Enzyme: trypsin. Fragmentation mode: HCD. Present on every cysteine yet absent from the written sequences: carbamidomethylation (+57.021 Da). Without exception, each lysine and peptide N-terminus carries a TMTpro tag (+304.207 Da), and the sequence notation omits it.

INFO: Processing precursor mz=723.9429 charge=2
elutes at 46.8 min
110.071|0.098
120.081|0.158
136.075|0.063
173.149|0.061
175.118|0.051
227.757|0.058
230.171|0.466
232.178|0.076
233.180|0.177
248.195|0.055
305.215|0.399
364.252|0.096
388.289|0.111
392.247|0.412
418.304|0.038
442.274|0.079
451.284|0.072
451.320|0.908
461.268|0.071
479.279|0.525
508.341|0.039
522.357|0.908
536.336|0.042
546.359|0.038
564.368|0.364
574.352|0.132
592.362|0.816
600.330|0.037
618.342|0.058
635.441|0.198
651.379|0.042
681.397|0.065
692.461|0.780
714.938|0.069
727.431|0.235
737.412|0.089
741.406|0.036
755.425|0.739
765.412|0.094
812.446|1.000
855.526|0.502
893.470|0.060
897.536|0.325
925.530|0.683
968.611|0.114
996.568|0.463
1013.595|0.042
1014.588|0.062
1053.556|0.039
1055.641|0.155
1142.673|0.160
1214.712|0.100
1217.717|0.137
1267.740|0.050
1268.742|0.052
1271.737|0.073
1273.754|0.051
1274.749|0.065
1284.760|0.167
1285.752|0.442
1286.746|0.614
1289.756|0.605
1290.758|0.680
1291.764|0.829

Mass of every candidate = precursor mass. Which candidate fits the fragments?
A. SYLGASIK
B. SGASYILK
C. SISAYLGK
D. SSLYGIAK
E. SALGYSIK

D
Matched fragment ions of the b and y series: 4 for A, 4 for B, 7 for C, 14 for D and 4 for E.

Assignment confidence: very high
Fragment annotation:
812.446  b5
522.357  y2
451.320  y1
592.362  b3
692.461  y4
755.425  b4
925.530  b6
479.279  b2
855.526  y5
996.568  b7
392.247  b1
305.215  tag ion
564.368  a3
897.536  a6
727.431  a4
635.441  y3
1055.641  y7
574.352  b3-H2O
968.611  y6
364.252  a1
737.412  b4-H2O
451.284  a2
461.268  b2-H2O
714.938  precursor-H2O 2+
136.075  imm Y